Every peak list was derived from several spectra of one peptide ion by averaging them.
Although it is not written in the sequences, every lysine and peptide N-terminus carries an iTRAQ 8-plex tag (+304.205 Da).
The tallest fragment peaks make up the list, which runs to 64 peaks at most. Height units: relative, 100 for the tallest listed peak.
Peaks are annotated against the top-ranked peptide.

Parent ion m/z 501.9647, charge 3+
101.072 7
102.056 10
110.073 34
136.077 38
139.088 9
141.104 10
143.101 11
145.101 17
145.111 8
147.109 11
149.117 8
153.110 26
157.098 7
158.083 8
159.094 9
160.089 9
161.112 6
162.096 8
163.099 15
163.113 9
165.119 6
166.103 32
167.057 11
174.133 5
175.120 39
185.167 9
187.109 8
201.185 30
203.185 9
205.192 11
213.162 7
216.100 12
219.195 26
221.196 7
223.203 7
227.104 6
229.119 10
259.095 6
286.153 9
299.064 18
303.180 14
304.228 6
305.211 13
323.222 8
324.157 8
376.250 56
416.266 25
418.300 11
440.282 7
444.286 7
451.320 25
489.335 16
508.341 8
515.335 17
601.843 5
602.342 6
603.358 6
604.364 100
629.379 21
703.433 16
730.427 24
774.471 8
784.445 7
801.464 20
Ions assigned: y1 175.12; y2 303.18; y3 416.27; y4 515.34; y5 629.38; y6 730.43; y7 801.46; b1 376.25; b2 489.34; b3 604.36; b4 703.43; b5 774.47; y2-NH3 286.15; y7-NH3 784.45; immonium Q 101.07; tag ion 305.21
Assignment: ALDVATNVLQR 99%
Modifications: only the fixed ones; Formula: C58[13C]7H114N19[15N]O20; Calculated mass: 1502.8723 Da; Explained intensity: 41%; Taxon: Escherichia coli; Residues the ladder does not order: none

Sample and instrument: Material from Escherichia coli was analysed. Frag. method: HCD.